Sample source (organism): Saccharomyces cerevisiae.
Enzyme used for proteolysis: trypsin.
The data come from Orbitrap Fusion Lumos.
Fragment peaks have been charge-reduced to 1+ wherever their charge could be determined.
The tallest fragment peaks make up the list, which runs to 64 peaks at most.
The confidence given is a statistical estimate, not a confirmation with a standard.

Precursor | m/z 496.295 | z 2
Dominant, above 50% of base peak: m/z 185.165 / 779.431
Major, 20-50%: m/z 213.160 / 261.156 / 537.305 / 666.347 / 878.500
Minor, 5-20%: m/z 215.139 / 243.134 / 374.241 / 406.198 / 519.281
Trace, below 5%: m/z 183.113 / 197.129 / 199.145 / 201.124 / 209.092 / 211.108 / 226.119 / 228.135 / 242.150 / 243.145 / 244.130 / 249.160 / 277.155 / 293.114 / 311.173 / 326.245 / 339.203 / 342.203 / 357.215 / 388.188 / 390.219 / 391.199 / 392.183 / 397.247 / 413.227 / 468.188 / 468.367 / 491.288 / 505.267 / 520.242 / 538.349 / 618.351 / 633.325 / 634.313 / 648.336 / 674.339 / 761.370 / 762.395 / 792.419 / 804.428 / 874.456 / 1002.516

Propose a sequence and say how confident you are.
1. IVLEYLNK - confident, 99%

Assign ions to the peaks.
261.16 y2, 374.24 y3, 537.31 y4, 666.35 y5, 779.43 y6, 390.22 y6^2, 878.50 y7, 213.16 b2, 326.25 b3, 618.35 b5, 243.15 y2-H2O, 244.13 y2-NH3, 357.22 y3-NH3, 648.34 y5-H2O, 185.17 a2, 215.14 int LE-CO, 228.14 int LN, 243.13 int LE, 249.16 int YL-CO, 277.16 int YL, 293.11 int EY, 342.20 int VLE, 388.19 int LEY-H2O, 391.20 int YLN, 406.20 int LEY, 505.27 int VLEY, 519.28 int LEYL, 520.24 int EYLN

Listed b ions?
b2, b3 and b5.